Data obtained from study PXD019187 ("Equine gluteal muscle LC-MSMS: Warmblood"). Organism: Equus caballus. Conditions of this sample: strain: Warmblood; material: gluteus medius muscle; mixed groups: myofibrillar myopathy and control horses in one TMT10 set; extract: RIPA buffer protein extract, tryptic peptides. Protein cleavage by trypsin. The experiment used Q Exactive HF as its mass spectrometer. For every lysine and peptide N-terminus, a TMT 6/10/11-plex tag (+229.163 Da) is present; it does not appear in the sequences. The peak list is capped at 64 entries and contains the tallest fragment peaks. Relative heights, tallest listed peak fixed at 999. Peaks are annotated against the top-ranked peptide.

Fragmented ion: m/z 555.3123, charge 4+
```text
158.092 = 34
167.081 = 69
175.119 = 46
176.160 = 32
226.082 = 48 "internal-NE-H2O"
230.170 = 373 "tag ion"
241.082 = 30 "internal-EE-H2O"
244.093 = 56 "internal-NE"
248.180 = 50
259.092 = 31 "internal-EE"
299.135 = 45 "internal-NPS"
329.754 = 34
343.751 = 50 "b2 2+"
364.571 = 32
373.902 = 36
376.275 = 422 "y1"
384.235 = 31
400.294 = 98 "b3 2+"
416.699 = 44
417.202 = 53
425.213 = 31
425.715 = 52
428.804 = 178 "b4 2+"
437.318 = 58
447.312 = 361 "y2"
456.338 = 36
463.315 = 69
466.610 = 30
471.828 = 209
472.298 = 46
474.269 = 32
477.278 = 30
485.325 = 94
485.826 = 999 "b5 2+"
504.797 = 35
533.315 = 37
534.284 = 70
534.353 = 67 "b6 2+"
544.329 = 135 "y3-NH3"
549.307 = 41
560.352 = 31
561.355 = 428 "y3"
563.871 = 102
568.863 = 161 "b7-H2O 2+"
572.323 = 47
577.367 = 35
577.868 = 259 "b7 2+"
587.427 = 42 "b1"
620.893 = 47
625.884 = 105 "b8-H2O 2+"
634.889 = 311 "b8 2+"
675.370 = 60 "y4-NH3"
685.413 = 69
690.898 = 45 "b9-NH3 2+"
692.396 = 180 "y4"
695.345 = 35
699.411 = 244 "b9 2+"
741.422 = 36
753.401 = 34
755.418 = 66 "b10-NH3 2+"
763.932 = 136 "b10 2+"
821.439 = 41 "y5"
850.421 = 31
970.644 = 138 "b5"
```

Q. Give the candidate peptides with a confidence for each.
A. {"KVLGNPSNEEMNAK": "99%"}

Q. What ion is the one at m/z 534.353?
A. Peak m/z 534.353 -> b6 2+: the first 6 residues (KVLGNP), charge 2+.

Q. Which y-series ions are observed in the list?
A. y1, y2, y3, y4 and y5.

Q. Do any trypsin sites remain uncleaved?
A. 1 altogether: after K1.